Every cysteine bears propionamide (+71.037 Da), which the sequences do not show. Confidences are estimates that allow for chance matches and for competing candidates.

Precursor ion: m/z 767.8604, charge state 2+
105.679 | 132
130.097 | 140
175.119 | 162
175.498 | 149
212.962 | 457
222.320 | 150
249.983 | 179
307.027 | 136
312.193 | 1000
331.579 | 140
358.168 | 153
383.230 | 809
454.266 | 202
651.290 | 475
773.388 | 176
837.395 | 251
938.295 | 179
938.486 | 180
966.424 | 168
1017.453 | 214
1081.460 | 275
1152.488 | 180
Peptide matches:
- [Formyl]-GILAADESVGTM[Oxidation]GNR, probable, 90%
Mods: formylation on the N-terminus and oxidation on M12 | Chemical formula: C61H103N19O25S | Calculated mass: 1533.7093 Da | Precursor error: -2.0 ppm | Matched intensity: 63% | Bond coverage: 7 of 14 | Protein's organism: Bos taurus
Annotated peaks: 175.119 [y(1)], 312.193 [b(3)], 383.230 [b(4)], 454.266 [b(5)], 651.290 [y(6)], 773.388 [y(8)-CH4SO], 837.395 [y(8)], 966.424 [y(9)], 1081.460 [y(10)], 1152.488 [y(11)]

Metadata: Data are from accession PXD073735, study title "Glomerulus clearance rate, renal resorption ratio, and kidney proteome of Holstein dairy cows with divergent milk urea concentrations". Organism of origin: Bos taurus. Sample conditions: strain: German Holstein; material: kidney cortex and medulla; medium: total mixed ration, 15% crude protein. Enzyme used for proteolysis: trypsin. Instrument | Q Exactive HF.